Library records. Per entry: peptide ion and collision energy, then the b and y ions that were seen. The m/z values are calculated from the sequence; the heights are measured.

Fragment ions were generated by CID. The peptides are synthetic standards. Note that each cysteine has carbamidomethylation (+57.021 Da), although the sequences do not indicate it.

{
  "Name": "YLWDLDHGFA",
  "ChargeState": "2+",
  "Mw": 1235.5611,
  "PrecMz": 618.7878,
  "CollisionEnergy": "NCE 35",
  "peakList": [[960.421, 100, "y8+"], [574.264, 68, "b9++"], [277.155, 30, "b2+"], [774.342, 25, "y7+"], [480.714, 18, "y8++"], [546.231, 13, "y5+"], [659.315, 10, "y6+"], [578.261, 8, "b4+"], [463.234, 7, "b3+"], [691.345, 5, "b5+"], [431.204, 4, "y4+"], [1000.452, 4, "b8+"], [537.256, 3, "y9++"], [1147.521, 3, "b9+"], [472.219, 3, "b7++"], [943.431, 3, "b7+"], [1073.505, 2, "y9+"], [500.730, 2, "b8++"], [806.372, 2, "b6+"], [237.123, 1, "y2+"], [294.145, 1, "y3+"], [330.161, 1, "y6++"]]
}

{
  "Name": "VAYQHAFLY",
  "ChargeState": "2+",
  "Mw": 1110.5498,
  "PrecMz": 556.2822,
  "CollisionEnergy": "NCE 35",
  "peakList": [[930.483, 100, "b8+"], [817.399, 72, "b7+"], [465.745, 43, "b8++"], [295.165, 41, "y2+"], [182.081, 27, "y1+"], [941.452, 22, "y7+"], [471.229, 19, "y7++"], [670.331, 8, "b6+"], [409.203, 5, "b7++"], [599.294, 5, "b5+"], [650.330, 4, "y5+"], [778.388, 4, "y6+"], [1012.489, 3, "y8+"], [442.234, 3, "y3+"], [171.113, 3, "b2+"], [513.271, 2, "y4+"], [462.235, 2, "b4+"], [506.748, 1, "y8++"], [334.176, 1, "b3+"], [325.668, 1, "y5++"]]
}

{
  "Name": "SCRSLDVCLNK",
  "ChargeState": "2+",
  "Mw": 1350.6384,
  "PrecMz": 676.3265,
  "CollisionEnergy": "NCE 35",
  "peakList": [[719.314, 100, "b6+"], [633.339, 87, "y5+"], [818.383, 44, "b7+"], [1091.497, 44, "b9+"], [978.413, 31, "b8+"], [632.810, 25, "y10++"], [534.270, 25, "y4+"], [1205.540, 25, "b10+"], [261.156, 12, "y2+"], [374.240, 12, "y3+"], [374.687, 12, "y6++"], [948.482, 11, "y8+"], [404.171, 10, "b3+"], [604.287, 9, "b5+"], [748.366, 9, "y6+"], [474.745, 8, "y8++"], [491.203, 7, "b4+"], [552.795, 6, "y9++"], [603.274, 6, "b10++"], [431.229, 5, "y7++"], [409.695, 4, "b7++"], [861.450, 4, "y7+"], [1104.583, 3, "y9+"], [248.070, 3, "b2+"], [360.161, 2, "b6++"], [1264.614, 1, "y10+"]]
}

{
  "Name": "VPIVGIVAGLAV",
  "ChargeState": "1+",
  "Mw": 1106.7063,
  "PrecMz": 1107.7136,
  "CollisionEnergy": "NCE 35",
  "peakList": [[990.635, 100, "b11+"], [919.598, 85, "b10+"], [806.513, 21, "b9+"], [749.492, 21, "b8+"], [579.386, 18, "b6+"], [678.455, 13, "b7+"], [1008.645, 4, "y11+"], [798.508, 2, "y9+"], [409.281, 2, "b4+"], [466.302, 2, "b5+"], [699.440, 2, "y8+"], [529.334, 1, "y6+"], [911.592, 1, "y10+"], [642.419, 1, "y7+"], [430.266, 1, "y5+"], [310.213, 1, "b3+"], [359.229, 1, "y4+"]]
}

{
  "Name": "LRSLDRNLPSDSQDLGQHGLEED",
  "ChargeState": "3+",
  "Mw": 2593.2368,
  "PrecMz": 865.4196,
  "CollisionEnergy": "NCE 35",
  "peakList": [[799.400, 100, "b14++"], [634.341, 94, "b11++"], [948.482, 48, "b17++"], [1017.012, 33, "b18++"], [827.353, 21, "y7+"], [997.458, 17, "y9+"], [585.336, 17, "b5+"], [699.294, 14, "y6+"], [1327.576, 13, "y12+"], [884.374, 13, "y8+"], [884.453, 13, "b16++"], [1005.462, 11, "y18++"], [1240.544, 11, "y11+"], [741.437, 9, "b6+"], [741.887, 9, "b13++"], [1102.064, 8, "b20++"], [392.130, 7, "y3+"], [484.785, 6, "b8++"], [1045.522, 5, "b19++"], [1163.033, 5, "y21++"], [428.243, 4, "b7++"], [677.857, 4, "b12++"], [1166.586, 4, "b21++"], [813.848, 4, "y15++"], [1267.675, 3, "b11+"], [968.564, 3, "b8+"], [371.222, 3, "b6++"], [470.309, 3, "b4+"], [664.292, 3, "y12++"], [1112.485, 3, "y10+"], [765.321, 3, "y14++"], [576.828, 3, "b10++"], [533.312, 3, "b9++"], [1065.616, 3, "b9+"], [357.224, 3, "b3+"], [562.235, 2, "y5+"], [556.746, 2, "y10++"], [414.180, 2, "y7++"], [1442.603, 2, "y13+"], [927.411, 2, "y17++"], [1062.975, 2, "y19++"], [499.233, 1, "y9++"], [1626.688, 1, "y15+"], [1529.635, 1, "y14+"], [1119.517, 1, "y20++"], [855.480, 1, "b7+"], [855.942, 1, "b15++"], [1354.707, 1, "b12+"], [505.214, 1, "y4+"], [263.087, 1, "y2+"], [870.390, 1, "y16++"], [270.192, 1, "b2+"], [350.151, 1, "y6++"], [1152.648, 1, "b10+"], [1482.766, 1, "b13+"], [1710.877, 1, "b15+"], [1739.772, 1, "y16+"], [1895.957, 1, "b17+"]]
}

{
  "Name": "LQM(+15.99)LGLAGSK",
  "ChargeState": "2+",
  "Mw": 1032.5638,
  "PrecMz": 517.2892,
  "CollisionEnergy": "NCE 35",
  "peakList": [[792.428, 100, "y8+"], [460.747, 36, "y9++"], [645.393, 32, "y7+"], [242.150, 31, "b2+"], [532.309, 27, "y6+"], [362.203, 14, "y4+"], [389.185, 12, "b3+"], [502.269, 9, "b4+"], [291.166, 7, "y3+"], [475.287, 7, "y5+"], [743.412, 6, "b7+"], [559.291, 4, "b5+"], [672.375, 4, "b6+"], [887.466, 4, "b9+"], [800.433, 3, "b8+"], [396.718, 3, "y8++"], [234.145, 2, "y2+"], [920.487, 2, "y9+"], [323.200, 2, "y7++"], [147.113, 1, "y1+"], [238.147, 1, "y5++"]]
}

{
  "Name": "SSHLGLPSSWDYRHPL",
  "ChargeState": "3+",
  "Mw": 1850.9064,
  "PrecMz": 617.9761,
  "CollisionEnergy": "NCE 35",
  "peakList": [[714.357, 100, "y12++"], [770.899, 95, "y13++"], [812.387, 57, "b14++"], [629.304, 52, "y10++"], [312.130, 28, "b3+"], [580.778, 27, "y9++"], [425.214, 27, "b4+"], [685.378, 26, "y5+"], [685.846, 26, "y11++"], [229.155, 25, "y2+"], [595.320, 23, "b6+"], [343.193, 21, "y5++"], [522.315, 11, "y4+"], [800.405, 11, "y6+"], [839.428, 11, "y14++"], [482.236, 6, "b5+"], [1167.543, 6, "b11+"], [493.746, 6, "y7++"], [537.262, 5, "y8++"], [743.857, 4, "b13++"], [986.484, 4, "y7+"], [366.214, 4, "y3+"], [779.405, 3, "b8+"], [860.913, 3, "b15++"], [692.373, 2, "b7+"], [866.437, 2, "b9+"], [526.762, 2, "b10++"], [1073.516, 2, "y8+"], [390.206, 2, "b8++"], [1257.601, 1, "y10+"], [1160.548, 1, "y9+"], [400.706, 1, "y6++"], [346.690, 1, "b7++"], [584.275, 1, "b11++"], [433.722, 1, "b9++"], [298.164, 1, "b6++"], [1486.707, 1, "b13+"], [213.111, 1, "b4++"], [1052.516, 1, "b10+"], [1330.606, 1, "b12+"], [1427.707, 1, "y12+"], [175.071, 1, "b2+"]]
}

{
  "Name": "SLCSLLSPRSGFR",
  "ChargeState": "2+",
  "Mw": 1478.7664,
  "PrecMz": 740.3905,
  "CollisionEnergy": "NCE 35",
  "peakList": [[640.332, 100, "y11++"], [719.395, 94, "y6+"], [1305.662, 89, "b12+"], [466.241, 77, "y4+"], [361.154, 58, "b3+"], [806.427, 56, "y7+"], [560.317, 50, "y10++"], [1014.540, 45, "b9+"], [919.511, 42, "y8+"], [561.270, 34, "b5+"], [516.801, 32, "y9++"], [674.354, 27, "b6+"], [448.186, 24, "b4+"], [1032.595, 20, "y9+"], [1119.627, 18, "y10+"], [1101.572, 18, "b10+"], [379.209, 17, "y3+"], [403.717, 16, "y7++"], [551.290, 14, "b10++"], [761.386, 14, "b7+"], [460.259, 14, "y8++"], [622.342, 13, "y5+"], [360.201, 12, "y6++"], [322.187, 11, "y2+"], [1158.594, 9, "b11+"], [653.335, 6, "b12++"], [1279.658, 6, "y11+"], [507.774, 6, "b9++"], [858.439, 5, "b8+"]]
}

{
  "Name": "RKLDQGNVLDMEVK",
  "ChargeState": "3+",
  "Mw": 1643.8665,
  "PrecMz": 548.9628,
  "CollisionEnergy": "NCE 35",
  "peakList": [[734.375, 100, "y6+"], [700.354, 64, "b12++"], [621.291, 45, "y5+"], [513.314, 39, "b4+"], [506.264, 32, "y4+"], [570.312, 22, "b10++"], [246.181, 21, "y2+"], [833.444, 20, "y7+"], [749.888, 19, "b13++"], [456.257, 14, "b8++"], [398.287, 13, "b3+"], [512.799, 9, "b9++"], [698.394, 8, "b6+"], [406.722, 6, "b7++"], [641.373, 6, "b5+"], [812.437, 5, "b7+"], [367.691, 5, "y6++"], [257.161, 4, "b4++"], [375.224, 4, "y3+"], [1004.508, 4, "y9+"], [502.758, 4, "y9++"], [635.832, 4, "b11++"], [947.487, 3, "y8+"], [349.701, 3, "b6++"], [624.300, 2, "y11++"], [911.506, 2, "b8+"], [417.225, 2, "y7++"], [744.890, 2, "y13++"], [1132.567, 2, "y10+"], [285.203, 2, "b2+"], [321.190, 2, "b5++"], [474.247, 2, "y8++"], [311.149, 1, "y5++"], [1024.590, 1, "b9+"], [1139.617, 1, "b10+"], [253.636, 1, "y4++"]]
}

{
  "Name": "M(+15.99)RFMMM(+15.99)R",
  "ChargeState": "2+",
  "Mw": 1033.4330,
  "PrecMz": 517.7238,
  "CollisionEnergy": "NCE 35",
  "peakList": [[175.119, 100, "y1+"], [860.329, 15, "b6+"], [713.293, 9, "b5+"], [887.405, 9, "y6+"], [304.144, 9, "b2+"], [322.154, 8, "y2+"], [430.668, 7, "b6++"], [444.206, 5, "y6++"], [582.253, 2, "b4+"], [357.150, 2, "b5++"], [366.156, 2, "y5++"], [731.304, 1, "y5+"], [584.235, 1, "y4+"]]
}

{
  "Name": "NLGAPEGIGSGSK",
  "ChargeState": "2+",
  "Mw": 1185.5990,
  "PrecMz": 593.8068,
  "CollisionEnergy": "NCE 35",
  "peakList": [[831.421, 100, "y9+"], [959.479, 50, "y11+"], [356.193, 34, "b4+"], [285.156, 23, "b3+"], [228.134, 17, "b2+"], [902.458, 7, "y10+"], [536.785, 5, "y12++"], [435.220, 4, "y5+"], [416.214, 3, "y9++"], [752.394, 2, "b8+"], [480.243, 2, "y11++"], [605.325, 2, "y7+"], [582.288, 1, "b6+"], [734.368, 1, "y8+"], [809.415, 1, "b9+"], [896.447, 1, "b10+"], [451.733, 1, "y10++"], [548.304, 1, "y6+"], [378.198, 1, "y4+"], [1040.501, 1, "b12+"], [291.166, 1, "y3+"], [453.246, 1, "b5+"], [303.166, 1, "y7++"], [639.310, 1, "b7+"], [234.145, 1, "y2+"], [953.469, 1, "b11+"]]
}